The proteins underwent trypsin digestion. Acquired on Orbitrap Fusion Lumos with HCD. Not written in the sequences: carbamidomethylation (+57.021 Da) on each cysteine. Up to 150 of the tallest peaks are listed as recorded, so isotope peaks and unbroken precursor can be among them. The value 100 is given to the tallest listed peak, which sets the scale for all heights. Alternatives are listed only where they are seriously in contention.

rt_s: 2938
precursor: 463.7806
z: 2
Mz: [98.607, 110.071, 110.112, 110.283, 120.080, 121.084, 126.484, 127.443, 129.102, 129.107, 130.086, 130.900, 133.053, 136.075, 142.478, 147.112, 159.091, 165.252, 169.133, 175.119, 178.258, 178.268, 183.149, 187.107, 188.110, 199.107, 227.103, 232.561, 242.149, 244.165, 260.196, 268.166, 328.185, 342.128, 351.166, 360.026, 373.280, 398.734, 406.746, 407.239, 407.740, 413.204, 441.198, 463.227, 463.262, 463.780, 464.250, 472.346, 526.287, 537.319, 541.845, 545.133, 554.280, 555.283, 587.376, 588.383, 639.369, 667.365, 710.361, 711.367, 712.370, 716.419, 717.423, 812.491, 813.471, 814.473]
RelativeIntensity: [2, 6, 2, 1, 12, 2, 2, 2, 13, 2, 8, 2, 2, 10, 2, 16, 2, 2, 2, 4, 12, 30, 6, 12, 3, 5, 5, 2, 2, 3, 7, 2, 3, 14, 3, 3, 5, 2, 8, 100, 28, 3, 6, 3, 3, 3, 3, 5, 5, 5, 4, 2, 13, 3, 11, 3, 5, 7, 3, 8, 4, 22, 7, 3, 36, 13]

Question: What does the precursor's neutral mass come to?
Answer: The neutral mass is 925.547 Da, from (m/z − 1.00728) × 2.

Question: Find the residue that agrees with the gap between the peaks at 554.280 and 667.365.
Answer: That is a gap of 113.085, so it matches leucine or isoleucine (L/I) (residue mass 113.084).

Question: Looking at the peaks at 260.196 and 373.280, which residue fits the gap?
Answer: The match is leucine or isoleucine (L/I): gap 113.084, residue mass 113.084.

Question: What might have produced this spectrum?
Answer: {"LPEDVLLK": "99%"}

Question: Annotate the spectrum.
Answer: 407.239 y7²⁺ | 813.471 y7 | 407.740 y7²⁺ iso1 | 716.419 y6 | 147.112 y1 | 342.128 int. PED | 129.102 y1-H2O | 814.473 y7 iso1 | 554.280 b5 | 587.376 y5 | 130.086 y1-NH3 | 667.365 b6 | 717.423 y6 iso1 | 260.196 y2 | 441.198 int. PEDV | 183.149 a2 | 199.107 int. PE-CO | 526.287 a5 | 472.346 y4 | 227.103 int. PE | 639.369 a6 | 373.280 y3 | 588.383 y5 iso1 | 463.780 precursor²⁺ | 555.283 b5 iso1 | 328.185 int. DVL

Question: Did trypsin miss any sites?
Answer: None.